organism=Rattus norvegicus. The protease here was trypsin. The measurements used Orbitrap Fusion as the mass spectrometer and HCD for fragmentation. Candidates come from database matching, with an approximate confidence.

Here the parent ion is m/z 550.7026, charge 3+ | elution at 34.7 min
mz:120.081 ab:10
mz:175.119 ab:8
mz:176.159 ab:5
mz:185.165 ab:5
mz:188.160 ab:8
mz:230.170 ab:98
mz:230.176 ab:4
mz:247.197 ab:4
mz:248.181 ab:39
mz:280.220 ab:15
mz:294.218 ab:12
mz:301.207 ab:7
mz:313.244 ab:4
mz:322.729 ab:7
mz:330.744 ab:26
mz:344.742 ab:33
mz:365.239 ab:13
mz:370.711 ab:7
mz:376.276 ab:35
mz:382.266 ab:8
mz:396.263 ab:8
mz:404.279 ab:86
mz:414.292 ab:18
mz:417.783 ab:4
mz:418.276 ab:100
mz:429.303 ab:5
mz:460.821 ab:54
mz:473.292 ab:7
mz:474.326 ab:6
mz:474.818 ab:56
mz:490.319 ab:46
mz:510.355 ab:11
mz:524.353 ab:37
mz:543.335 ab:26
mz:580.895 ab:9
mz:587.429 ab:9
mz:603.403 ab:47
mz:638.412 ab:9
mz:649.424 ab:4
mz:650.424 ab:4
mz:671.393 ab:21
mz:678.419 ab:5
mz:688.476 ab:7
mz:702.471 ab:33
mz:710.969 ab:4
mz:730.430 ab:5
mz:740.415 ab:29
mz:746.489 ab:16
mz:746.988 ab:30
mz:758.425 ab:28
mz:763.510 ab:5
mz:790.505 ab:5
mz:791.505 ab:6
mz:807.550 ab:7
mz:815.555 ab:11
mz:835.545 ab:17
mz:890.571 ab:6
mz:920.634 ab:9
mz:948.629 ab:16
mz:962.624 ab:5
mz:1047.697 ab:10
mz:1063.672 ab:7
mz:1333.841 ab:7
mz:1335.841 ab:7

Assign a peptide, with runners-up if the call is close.
(tmt)-K(tmt)TFIVLNK(tmt)
Match confidence: confident

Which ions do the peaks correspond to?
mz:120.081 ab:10 immonium F
mz:175.119 ab:8 none
mz:176.159 ab:5 none
mz:185.165 ab:5 none
mz:188.160 ab:8 none
mz:230.170 ab:98 intact tag
mz:230.176 ab:4 none
mz:247.197 ab:4 none
mz:248.181 ab:39 none
mz:280.220 ab:15 none
mz:294.218 ab:12 b1^2+
mz:301.207 ab:7 none
mz:313.244 ab:4 none
mz:322.729 ab:7 none
mz:330.744 ab:26 none
mz:344.742 ab:33 b2^2+
mz:365.239 ab:13 none
mz:370.711 ab:7 none
mz:376.276 ab:35 y1
mz:382.266 ab:8 none
mz:396.263 ab:8 none
mz:404.279 ab:86 none
mz:414.292 ab:18 none
mz:417.783 ab:4 none
mz:418.276 ab:100 b3^2+
mz:429.303 ab:5 none
mz:460.821 ab:54 none
mz:473.292 ab:7 y2-NH3
mz:474.326 ab:6 none
mz:474.818 ab:56 b4^2+
mz:490.319 ab:46 y2
mz:510.355 ab:11 none
mz:524.353 ab:37 b5^2+
mz:543.335 ab:26 none
mz:580.895 ab:9 b6^2+
mz:587.429 ab:9 b1
mz:603.403 ab:47 y3
mz:638.412 ab:9 none
mz:649.424 ab:4 none
mz:650.424 ab:4 none
mz:671.393 ab:21 none
mz:678.419 ab:5 none
mz:688.476 ab:7 b2
mz:702.471 ab:33 y4
mz:710.969 ab:4 none
mz:730.430 ab:5 none
mz:740.415 ab:29 none
mz:746.489 ab:16 none
mz:746.988 ab:30 none
mz:758.425 ab:28 none
mz:763.510 ab:5 none
mz:790.505 ab:5 none
mz:791.505 ab:6 none
mz:807.550 ab:7 a3
mz:815.555 ab:11 y5
mz:835.545 ab:17 b3
mz:890.571 ab:6 none
mz:920.634 ab:9 a4
mz:948.629 ab:16 b4
mz:962.624 ab:5 y6
mz:1047.697 ab:10 b5
mz:1063.672 ab:7 y7
mz:1333.841 ab:7 none
mz:1335.841 ab:7 none

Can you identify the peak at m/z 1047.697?
m/z 1047.697 is labelled b5, which refers to the first 5 residues (KTFIV), charge 1+.

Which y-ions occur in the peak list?
y1, y2, y3, y4, y5, y6 and y7.

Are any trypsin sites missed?
1 missed: after K1.

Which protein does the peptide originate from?
Sodium channel protein type 4 subunit alpha (Scn4a, P15390), residues 91 to 98; the same sequence is also encoded elsewhere (other genes: 7).